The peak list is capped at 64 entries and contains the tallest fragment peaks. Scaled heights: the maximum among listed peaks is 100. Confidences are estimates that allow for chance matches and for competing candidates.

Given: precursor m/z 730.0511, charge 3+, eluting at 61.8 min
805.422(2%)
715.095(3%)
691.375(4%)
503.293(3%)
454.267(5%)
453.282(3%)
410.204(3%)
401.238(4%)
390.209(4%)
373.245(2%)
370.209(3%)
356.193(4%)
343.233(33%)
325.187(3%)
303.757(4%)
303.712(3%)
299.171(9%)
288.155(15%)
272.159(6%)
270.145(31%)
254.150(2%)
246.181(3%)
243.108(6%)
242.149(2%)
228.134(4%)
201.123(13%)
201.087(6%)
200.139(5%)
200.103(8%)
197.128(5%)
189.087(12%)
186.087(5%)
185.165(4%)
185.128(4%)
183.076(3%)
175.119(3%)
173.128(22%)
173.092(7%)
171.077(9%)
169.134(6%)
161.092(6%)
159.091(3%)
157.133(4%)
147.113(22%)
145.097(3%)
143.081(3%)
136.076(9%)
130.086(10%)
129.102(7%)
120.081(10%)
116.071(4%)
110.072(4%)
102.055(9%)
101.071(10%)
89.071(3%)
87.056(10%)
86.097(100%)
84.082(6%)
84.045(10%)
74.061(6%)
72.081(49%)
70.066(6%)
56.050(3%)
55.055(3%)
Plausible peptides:
1. STVIGNALANLAEENGYQPVK - fairly high, 90%
PTMs: none; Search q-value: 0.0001; Organism: Fructobacillus tropaeoli; Measured neutral mass: 2187.131 Da; Residues whose order the peaks leave open: S1-T2, G5-E14, G16-Q18
Ion assignments: 70.07 (immonium P), 72.08 (immonium V), 74.06 (y1++), 84.05 (immonium E-H2O), 84.08 (immonium K-NH3), 86.10 (immonium L/I), 87.06 (immonium N), 101.07 (immonium Q), 102.06 (immonium E), 129.10 (y1-H2O), 130.09 (y1-NH3), 136.08 (immonium Y), 147.11 (y1), 157.13 (AL-CO internal), 161.09 (a2), 169.13 (PV-CO internal), 171.08 (b2-H2O), 173.09 (AE-CO internal), 173.13 (TV-CO internal), 183.08 (AE-H2O internal), 185.13 (AL internal), 186.09 (NA internal), 189.09 (b2), 197.13 (PV internal), 200.14 (NL-CO internal), 201.09 (AE internal), 201.12 (TV internal), 228.13 (NL internal), 243.11 (GNA internal), 246.18 (y2), 270.15 (b3-H2O), 288.16 (b3), 299.17 (NAL internal), 325.19 (QPV internal), 343.23 (y3), 356.19 (IGNA internal), 370.21 (NALA internal), 373.25 (a4), 401.24 (b4), 453.28 (y4-H2O), 454.27 (y4-NH3), 691.38 (y6), 805.42 (y7)

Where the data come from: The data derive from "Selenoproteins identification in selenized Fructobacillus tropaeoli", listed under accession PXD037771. Sampled organism(s): Fructobacillus tropaeoli. Sample details: strain: CRL 2034; material: cell-free extract; medium: MRSf; time: 24 h growth; extract: size-exclusion chromatography selenium peak fraction, trypsin digest. Proteolysis was carried out with trypsin. Instrument used: Q Exactive HF. Fragmentation used: HCD.